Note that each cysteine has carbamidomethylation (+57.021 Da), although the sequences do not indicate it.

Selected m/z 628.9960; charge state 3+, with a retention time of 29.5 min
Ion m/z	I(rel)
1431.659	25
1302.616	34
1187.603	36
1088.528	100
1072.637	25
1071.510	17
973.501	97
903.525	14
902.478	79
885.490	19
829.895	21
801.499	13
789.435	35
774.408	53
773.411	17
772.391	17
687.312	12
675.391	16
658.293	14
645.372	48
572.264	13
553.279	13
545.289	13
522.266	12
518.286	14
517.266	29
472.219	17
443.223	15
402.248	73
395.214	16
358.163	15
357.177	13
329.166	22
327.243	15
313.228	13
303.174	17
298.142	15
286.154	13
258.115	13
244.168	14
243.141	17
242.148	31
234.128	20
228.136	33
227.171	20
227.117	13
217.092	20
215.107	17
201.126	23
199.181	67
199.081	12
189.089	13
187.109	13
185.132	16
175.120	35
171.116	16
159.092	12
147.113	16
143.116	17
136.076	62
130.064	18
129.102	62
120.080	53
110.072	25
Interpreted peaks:
175.12	y1 +R
303.17	y2 +Q
402.25	y3 +V
517.27	y4 +D
645.37	y5 +K
774.41	y6 +E
902.48	y7 +Q
973.50	y8 +A
1088.53	y9 +D
1187.60	y10 +V
1302.62	y11 +D
1431.66	y12 +E
829.90	y15++ +GGL
227.17	b2 +LL
286.15	y2-NH3
443.22	y7-NH3++
1071.51	y9-NH3
199.18	a2
357.18	int GGLE
Best candidate: LLGGLEDVDAQEKDVQR (firm, 99%)
Mods: none
Calculated monoisotopic mass: 1883.9589 Da
Error: +3.9 ppm
Share of listed intensity explained: 47%
Organism: Oryctolagus cuniculus
Neutral mass: 1883.966 Da
Stretches of unproven order: G3-L5

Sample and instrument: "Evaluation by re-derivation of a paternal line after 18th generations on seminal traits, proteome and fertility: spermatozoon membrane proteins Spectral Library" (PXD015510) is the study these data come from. Derived from Oryctolagus cuniculus cuniculus. Experimental condition: strain: paternal line R; material: spermatozoa. The proteins were cleaved with trypsin. For these measurements the instrument was TripleTOF 5600.